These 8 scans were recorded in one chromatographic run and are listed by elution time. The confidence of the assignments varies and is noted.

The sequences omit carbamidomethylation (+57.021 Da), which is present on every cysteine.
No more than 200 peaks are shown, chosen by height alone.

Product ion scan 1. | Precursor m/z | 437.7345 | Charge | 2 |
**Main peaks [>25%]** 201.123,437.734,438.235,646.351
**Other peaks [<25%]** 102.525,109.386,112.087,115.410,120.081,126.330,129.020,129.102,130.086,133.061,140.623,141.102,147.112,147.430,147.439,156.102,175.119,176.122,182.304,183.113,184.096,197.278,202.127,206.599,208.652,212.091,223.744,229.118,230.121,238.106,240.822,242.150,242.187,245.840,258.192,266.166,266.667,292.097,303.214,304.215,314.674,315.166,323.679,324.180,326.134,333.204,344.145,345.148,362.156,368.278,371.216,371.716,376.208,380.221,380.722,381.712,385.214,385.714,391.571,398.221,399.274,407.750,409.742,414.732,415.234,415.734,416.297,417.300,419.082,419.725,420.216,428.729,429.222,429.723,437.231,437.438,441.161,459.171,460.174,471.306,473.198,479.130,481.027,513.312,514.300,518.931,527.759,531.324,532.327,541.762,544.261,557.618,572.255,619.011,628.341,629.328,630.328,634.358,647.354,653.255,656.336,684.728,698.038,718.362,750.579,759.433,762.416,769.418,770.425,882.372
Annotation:
parent++	437.734
y5	646.351
parent++ 13C	438.235
a2	201.123
y5 13C	647.354
y6++	380.221
b2	229.118
y5++	323.679
y4	531.324
y3	416.297
parent-NH3++	429.222
y6++ 13C	380.722
y1	175.119
parent-H2O++	428.729
a2 13C	202.127
y5++ 13C	324.180
parent-NH3++ 13C	429.723
b3	344.145
b4	459.171
y2	303.214
y5-H2O	628.341
y4 13C	532.327
y5-NH3	629.328
y3 13C	417.300
y4++	266.166
b2 13C	230.121
y5-H2O++	314.674
b5	572.255
a5	544.261
b3-H2O	326.134
y6-H2O++	371.216
y4-H2O	513.312
y5-NH3++	315.166
y6	759.433
b4 13C	460.174
b3 13C	345.148
int. LK	242.187
y5-NH3 13C	630.328
y4++ 13C	266.667
immonium R-NH3	112.087
y3-NH3	399.274
y1 13C	176.122
y2 13C	304.215
y4-NH3	514.300
b4-H2O	441.161
y6-H2O++ 13C	371.716
Candidates, best first:
* DIDDLKR [very high]
Chemical formula: C36H63N11O14; Error: -1.3 ppm; Explained intensity: 96%; Cleavages seen: 6 of 6; Measured neutral mass: 873.454 Da

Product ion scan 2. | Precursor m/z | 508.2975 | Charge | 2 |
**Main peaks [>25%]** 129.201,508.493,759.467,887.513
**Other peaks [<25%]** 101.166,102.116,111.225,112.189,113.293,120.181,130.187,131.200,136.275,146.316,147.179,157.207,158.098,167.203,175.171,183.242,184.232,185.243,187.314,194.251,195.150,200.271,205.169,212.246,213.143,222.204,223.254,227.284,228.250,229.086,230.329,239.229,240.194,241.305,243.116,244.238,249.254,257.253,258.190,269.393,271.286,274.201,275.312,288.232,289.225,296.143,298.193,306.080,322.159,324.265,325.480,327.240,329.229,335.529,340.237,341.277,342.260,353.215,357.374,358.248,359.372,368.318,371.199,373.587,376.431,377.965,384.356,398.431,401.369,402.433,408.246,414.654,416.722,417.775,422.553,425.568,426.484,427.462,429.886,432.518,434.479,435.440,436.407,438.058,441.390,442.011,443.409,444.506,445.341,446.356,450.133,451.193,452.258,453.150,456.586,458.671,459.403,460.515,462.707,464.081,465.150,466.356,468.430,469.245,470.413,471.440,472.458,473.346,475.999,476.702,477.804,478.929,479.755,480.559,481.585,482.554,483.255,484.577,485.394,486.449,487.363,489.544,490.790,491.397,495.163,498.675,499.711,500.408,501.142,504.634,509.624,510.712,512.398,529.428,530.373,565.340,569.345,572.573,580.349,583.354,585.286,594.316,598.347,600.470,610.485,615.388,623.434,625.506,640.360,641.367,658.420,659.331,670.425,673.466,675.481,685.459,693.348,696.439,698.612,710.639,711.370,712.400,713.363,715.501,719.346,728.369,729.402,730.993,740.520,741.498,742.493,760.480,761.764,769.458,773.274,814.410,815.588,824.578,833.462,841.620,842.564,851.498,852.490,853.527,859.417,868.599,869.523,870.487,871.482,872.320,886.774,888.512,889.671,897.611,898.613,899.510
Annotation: no assignments
Candidates, best first: not identified
Measured neutral mass: 1014.580 Da

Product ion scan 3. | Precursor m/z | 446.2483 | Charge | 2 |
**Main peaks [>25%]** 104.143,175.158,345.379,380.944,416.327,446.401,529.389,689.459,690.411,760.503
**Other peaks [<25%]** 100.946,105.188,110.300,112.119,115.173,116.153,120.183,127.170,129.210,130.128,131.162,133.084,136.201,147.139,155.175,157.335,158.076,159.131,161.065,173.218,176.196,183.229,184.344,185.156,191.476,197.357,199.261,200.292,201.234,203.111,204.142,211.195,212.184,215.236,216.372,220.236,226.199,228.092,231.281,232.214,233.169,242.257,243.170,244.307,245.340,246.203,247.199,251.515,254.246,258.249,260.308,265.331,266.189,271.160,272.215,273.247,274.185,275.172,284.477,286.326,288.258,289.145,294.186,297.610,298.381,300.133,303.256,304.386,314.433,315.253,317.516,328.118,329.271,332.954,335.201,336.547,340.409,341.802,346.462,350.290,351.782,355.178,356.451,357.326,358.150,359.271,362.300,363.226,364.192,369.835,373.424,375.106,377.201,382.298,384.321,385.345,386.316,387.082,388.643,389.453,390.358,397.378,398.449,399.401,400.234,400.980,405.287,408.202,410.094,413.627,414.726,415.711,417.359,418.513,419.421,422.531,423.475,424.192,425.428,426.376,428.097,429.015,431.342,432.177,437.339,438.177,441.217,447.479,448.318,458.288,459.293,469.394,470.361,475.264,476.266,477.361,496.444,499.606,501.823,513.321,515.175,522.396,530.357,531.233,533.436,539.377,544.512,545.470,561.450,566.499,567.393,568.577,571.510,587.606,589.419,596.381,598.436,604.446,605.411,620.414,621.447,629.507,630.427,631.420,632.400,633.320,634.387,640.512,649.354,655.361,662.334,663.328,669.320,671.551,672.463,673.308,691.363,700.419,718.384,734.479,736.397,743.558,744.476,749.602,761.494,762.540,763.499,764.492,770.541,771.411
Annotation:
y4	529.389
Candidates, best first:
* MACILKR [low]
Measured neutral mass: 890.482 Da

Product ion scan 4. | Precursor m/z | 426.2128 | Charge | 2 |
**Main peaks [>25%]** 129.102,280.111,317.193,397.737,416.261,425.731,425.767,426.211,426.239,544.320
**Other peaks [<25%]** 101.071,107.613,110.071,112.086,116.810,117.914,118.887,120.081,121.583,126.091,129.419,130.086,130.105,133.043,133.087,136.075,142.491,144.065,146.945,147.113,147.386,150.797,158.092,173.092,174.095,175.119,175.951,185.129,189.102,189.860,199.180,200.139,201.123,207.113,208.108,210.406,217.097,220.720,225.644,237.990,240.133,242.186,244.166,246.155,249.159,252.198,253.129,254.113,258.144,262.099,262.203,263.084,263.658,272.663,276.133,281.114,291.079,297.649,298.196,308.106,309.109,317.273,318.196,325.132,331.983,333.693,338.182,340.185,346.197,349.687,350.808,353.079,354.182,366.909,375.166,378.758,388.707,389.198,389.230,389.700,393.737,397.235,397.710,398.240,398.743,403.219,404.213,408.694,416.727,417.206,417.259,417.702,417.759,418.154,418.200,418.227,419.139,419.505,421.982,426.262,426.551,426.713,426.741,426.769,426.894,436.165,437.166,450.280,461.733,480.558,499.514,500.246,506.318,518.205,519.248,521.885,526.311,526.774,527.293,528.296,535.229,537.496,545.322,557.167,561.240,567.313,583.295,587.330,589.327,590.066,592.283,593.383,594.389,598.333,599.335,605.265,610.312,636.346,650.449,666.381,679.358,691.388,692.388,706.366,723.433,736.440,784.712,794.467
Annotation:
y5	544.320
a2	280.111
y4	416.261
y3	317.193
parent++	426.211
b2	308.106
y5 13C	545.322
parent-NH3++	417.702
parent-H2O++	417.206
b3	436.165
y5-NH3	527.293
y1	175.119
y6	691.388
a1	133.043
immonium F	120.081
y2	246.155
a2 13C	281.114
y6 13C	692.388
y3 13C	318.196
y6++	346.197
b3-NH3	419.139
immonium Q	101.071
b3 13C	437.166
b4	535.229
parent-NH3++ 13C	418.200
b4-NH3	518.205
y5-NH3 13C	528.296
b3-H2O	418.154
int. FQ	276.133
b2 13C	309.109
y1-NH3	158.092
y5++	272.663
immonium R-NH3	112.086
Candidates, best first:
* CFQVAAR [very high]
Chemical formula: C36H58N12O10S; Error: -1.1 ppm; Explained intensity: 39%; Cleavages seen: 6 of 6; Measured neutral mass: 850.411 Da

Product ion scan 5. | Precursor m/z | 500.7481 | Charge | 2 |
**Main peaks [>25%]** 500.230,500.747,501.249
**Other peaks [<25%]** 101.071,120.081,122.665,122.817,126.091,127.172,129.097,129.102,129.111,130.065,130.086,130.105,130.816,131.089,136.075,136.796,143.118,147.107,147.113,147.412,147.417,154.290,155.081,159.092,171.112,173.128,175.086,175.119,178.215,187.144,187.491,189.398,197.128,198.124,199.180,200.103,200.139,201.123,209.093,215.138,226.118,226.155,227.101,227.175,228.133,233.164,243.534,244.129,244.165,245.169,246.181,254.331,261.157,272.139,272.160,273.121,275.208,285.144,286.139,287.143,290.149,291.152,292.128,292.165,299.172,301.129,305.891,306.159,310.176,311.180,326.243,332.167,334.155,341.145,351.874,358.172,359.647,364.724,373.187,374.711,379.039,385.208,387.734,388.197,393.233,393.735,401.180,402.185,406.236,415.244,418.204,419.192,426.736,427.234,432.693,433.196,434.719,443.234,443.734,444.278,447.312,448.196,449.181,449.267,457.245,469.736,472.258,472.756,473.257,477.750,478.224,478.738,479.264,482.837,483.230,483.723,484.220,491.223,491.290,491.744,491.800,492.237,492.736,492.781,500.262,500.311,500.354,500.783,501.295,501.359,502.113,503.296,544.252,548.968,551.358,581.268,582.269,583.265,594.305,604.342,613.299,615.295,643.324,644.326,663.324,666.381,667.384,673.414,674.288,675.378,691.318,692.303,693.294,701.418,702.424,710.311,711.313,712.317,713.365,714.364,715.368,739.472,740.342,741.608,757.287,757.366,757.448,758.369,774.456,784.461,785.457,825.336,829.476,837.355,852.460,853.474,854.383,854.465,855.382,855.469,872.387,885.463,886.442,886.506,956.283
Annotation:
parent++	500.747
parent++ 13C	501.249
parent-NH3++	492.237
y5	757.366
parent-H2O++	491.744
y6++	443.234
parent-NH3++ 13C	492.736
y1-H2O	129.102
y1	147.113
y5 13C	758.369
b2	244.129
y2	310.176
b2-H2O	226.118
y6++ 13C	443.734
y4	643.324
y3	457.245
immonium F	120.081
y1-NH3	130.086
int. WF-CO	306.159
b6	854.383
int. WF	334.155
immonium Y	136.075
b3	358.172
y4 13C	644.326
b5	691.318
b6 13C	855.382
y2-H2O	292.165
int. NWF	448.196
b2-NH3	227.101
y6-NH3++	434.719
y5-NH3	740.342
y6	885.463
int. NW	301.129
a5	663.324
b6-NH3	837.355
b5-NH3	674.288
b3-NH3	341.145
b4	544.252
y2 13C	311.180
immonium W	159.092
y1-NH3 13C	131.089
Candidates, best first:
* DKNWFYK [very high]
Chemical formula: C49H65N11O12; Error: +0.2 ppm; Explained intensity: 52%; Cleavages seen: 6 of 6; Measured neutral mass: 999.482 Da

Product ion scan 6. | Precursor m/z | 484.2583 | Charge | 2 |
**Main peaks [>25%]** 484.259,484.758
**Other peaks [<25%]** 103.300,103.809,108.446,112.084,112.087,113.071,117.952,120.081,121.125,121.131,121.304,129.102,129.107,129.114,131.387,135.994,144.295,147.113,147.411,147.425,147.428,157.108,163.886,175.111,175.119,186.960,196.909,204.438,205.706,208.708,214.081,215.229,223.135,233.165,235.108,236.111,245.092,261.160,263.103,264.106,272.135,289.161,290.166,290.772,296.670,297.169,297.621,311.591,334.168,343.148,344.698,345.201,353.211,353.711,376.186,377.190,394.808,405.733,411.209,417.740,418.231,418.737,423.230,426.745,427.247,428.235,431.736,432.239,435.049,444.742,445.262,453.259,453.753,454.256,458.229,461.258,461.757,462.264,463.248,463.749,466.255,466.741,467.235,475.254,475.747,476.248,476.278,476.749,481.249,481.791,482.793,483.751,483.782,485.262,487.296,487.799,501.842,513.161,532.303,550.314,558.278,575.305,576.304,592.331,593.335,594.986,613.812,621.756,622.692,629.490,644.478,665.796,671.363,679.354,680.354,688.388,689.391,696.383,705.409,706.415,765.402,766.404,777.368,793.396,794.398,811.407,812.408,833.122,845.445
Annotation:
parent++	484.259
parent++ 13C	484.758
y6++	426.745
y6++ 13C	427.247
parent-NH3++	475.747
parent-NH3++ 13C	476.248
y4-NH3	575.305
a2	235.108
parent-H2O++	475.254
b2	263.103
y5-NH3	688.388
y1	175.119
y5++	353.211
b6	793.396
b3	376.186
y3-NH3	428.235
y5-NH3++	344.698
y5-NH3 13C	689.391
y6-NH3++	418.231
y4-NH3 13C	576.304
y4	592.331
y2	289.161
b5	679.354
immonium R-NH3	112.087
b6 13C	794.398
y4++	296.670
y5	705.409
a2 13C	236.111
y5++ 13C	353.711
y6-NH3++ 13C	418.737
b2 13C	264.106
y5-NH3++ 13C	345.201
int. FL	261.160
y2-NH3	272.135
immonium F	120.081
int. FL-CO	233.165
y3	445.262
b3 13C	377.190
a6	765.402
y4 13C	593.335
immonium R	129.114
y5 13C	706.415
b5 13C	680.354
parent++ 13C2	485.262
parent-NH3++ 13C2	476.749
a6 13C	766.404
y4++ 13C	297.169
y1-H2O	157.108
y2 13C	290.166
b2-H2O	245.092
Candidates, best first:
* DFLFRNR [very high]
Chemical formula: C44H66N14O11; Error: -1.6 ppm; Explained intensity: 98%; Cleavages seen: 6 of 6; Measured neutral mass: 966.502 Da

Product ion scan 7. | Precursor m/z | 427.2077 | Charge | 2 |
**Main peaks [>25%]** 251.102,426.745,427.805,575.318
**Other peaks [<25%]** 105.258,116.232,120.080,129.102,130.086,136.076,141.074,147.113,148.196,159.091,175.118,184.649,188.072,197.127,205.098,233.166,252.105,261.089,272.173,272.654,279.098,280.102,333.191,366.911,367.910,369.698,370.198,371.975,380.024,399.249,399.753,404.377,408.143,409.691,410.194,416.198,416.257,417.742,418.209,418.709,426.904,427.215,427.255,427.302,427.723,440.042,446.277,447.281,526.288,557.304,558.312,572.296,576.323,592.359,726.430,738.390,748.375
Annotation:
a2	251.102
y4	575.318
y3	446.277
y4 13C	576.323
b2	279.098
y2	333.191
y4-H2O	557.304
y1	147.113
y1-H2O	129.102
b3	408.143
a2 13C	252.105
parent-H2O++	418.209
y5++	369.698
y3 13C	447.281
parent-H2O++ 13C	418.709
y5++ 13C	370.198
immonium Y	136.076
y1-NH3	130.086
y5	738.390
b2-H2O	261.089
y4-H2O 13C	558.312
b2 13C	280.102
immonium W	159.091
Candidates, best first:
* DYELWK [very high]
Chemical formula: C41H56N8O12; Error: -1.1 ppm; Explained intensity: 51%; Cleavages seen: 5 of 5; Measured neutral mass: 852.401 Da

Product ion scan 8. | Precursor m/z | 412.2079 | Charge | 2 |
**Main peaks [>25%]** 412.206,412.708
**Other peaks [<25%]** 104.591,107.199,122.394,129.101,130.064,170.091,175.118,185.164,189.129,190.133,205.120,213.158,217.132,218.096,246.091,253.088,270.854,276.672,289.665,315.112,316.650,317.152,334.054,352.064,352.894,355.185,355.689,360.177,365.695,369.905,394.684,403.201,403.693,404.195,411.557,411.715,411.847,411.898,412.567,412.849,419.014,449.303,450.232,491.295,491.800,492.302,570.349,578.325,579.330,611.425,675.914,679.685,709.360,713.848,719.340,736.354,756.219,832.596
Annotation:
parent++	412.206
parent++ 13C	412.708
y5	578.325
parent-NH3++	403.693
a2	218.096
y5 13C	579.330
b2	246.091
y6++	355.185
parent-NH3++ 13C	404.195
y4	491.295
y5++	289.665
y6++ 13C	355.689
y6	709.360
y1	175.118
parent-H2O++	403.201
b3-H2O	315.112
Candidates, best first:
* NMSSTKR [high]
Chemical formula: C31H58N12O12S; Error: -0.7 ppm; Explained intensity: 66%; Cleavages seen: 4 of 6; Measured neutral mass: 822.401 Da

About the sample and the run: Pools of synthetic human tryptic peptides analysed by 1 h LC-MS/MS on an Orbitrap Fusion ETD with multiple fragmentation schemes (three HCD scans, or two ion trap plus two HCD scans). Experimental condition: run type: standard. Note that fragmentation was by HCD. Sample: chemically synthesised peptides.